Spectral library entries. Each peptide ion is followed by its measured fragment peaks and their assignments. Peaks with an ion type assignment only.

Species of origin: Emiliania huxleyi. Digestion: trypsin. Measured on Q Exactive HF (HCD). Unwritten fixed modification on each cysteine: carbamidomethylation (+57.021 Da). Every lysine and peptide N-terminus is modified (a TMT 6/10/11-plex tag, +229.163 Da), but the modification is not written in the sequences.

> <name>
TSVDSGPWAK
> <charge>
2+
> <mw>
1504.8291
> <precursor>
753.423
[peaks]
230.171 | 100.00 "cleaved tag"
256.145 | 4.26 "int(PW-CO)"
284.140 | 2.87 "int(PW)"
303.223 | 10.25 "a1+"
331.218 | 15.05 "b1+"
376.276 | 38.04 "y1+"
390.255 | 6.82 "a2+"
400.240 | 5.17 "b2-H2O+"
418.250 | 20.42 "b2+"
447.313 | 21.64 "y2+"
489.324 | 7.49 "a3+"
499.308 | 2.75 "b3-H2O+"
517.319 | 6.27 "b3+"
632.346 | 35.91 "b4+"
633.393 | 2.60 "y3+"
719.378 | 6.10 "b5+"
730.445 | 6.67 "y4+"
776.399 | 6.07 "b6+"
787.467 | 5.28 "y5+"
874.499 | 14.14 "y6+"
989.527 | 4.35 "y7+"
1031.538 | 4.10 "a8+"
1059.532 | 3.40 "b8+"
Posterior probability: 0.99

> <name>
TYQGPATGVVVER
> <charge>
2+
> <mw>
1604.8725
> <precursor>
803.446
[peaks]
136.076 | 6.10 "Y immonium"
158.093 | 8.43 "y1-NH3+"
175.119 | 46.41 "y1+"
226.119 | 5.22 "int(GPA)"
230.170 | 100.00 "cleaved tag"
303.223 | 20.29 "a1+"
331.218 | 35.82 "b1+"
466.287 | 10.82 "a2+"
476.271 | 5.25 "b2-H2O+"
494.282 | 17.85 "b2+"
594.345 | 7.97 "a3+"
622.340 | 21.77 "b3+"
679.362 | 13.50 "b4+"
847.451 | 5.76 "b6+"
927.527 | 8.56 "y9+"
984.548 | 15.71 "y10+"
1005.521 | 11.74 "b8+"
Posterior probability: 0.99

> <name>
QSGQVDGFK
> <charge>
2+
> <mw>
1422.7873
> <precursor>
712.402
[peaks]
230.170 | 100.00 "cleaved tag"
330.234 | 19.72 "a1+"
358.229 | 28.63 "b1+"
376.276 | 33.55 "y1+"
417.266 | 4.95 "a2+"
445.261 | 9.05 "b2+"
502.282 | 6.47 "b3+"
523.344 | 4.31 "y2+"
580.366 | 50.95 "y3+"
602.346 | 6.31 "a4+"
630.341 | 19.09 "b4+"
695.392 | 5.89 "y4+"
701.414 | 2.86 "a5+"
729.410 | 3.89 "b5+"
794.461 | 2.46 "y5+"
844.436 | 17.68 "b6+"
901.457 | 2.59 "b7+"
979.540 | 3.04 "y7+"
1066.580 | 3.80 "y8+"
Posterior probability: 0.99

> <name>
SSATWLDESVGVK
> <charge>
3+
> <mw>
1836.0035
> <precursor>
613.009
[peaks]
159.092 | 32.62 "W immonium"
199.072 | 6.32 "int(ES-H2O)"
201.124 | 5.66 "int(LD-CO)"
217.082 | 5.91 "int(ES)"
229.119 | 8.48 "int(LD)"
230.170 | 100.00 "cleaved tag"
245.077 | 7.90 "int(DE)"
376.276 | 82.57 "y1+"
475.272 | 10.32 "b3+"
475.345 | 17.11 "y2+"
532.366 | 53.03 "y3+"
558.309 | 14.78 "b4-H2O+"
576.320 | 33.06 "b4+"
631.435 | 5.43 "y4+"
762.398 | 14.20 "b5+"
875.483 | 6.93 "b6+"
Posterior probability: 0.99

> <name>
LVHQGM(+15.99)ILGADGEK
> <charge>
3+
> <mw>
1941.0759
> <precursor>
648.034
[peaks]
110.072 | 5.47 "H immonium"
230.170 | 100.00 "cleaved tag"
315.259 | 3.24 "a1+"
343.254 | 6.98 "b1+"
354.224 | 5.35 "b4++"
376.276 | 33.20 "y1+"
382.735 | 19.76 "b5++"
442.323 | 8.60 "b2+"
456.252 | 9.30 "b6++"
562.340 | 7.16 "y3+"
579.382 | 7.07 "b3+"
Posterior probability: 0.99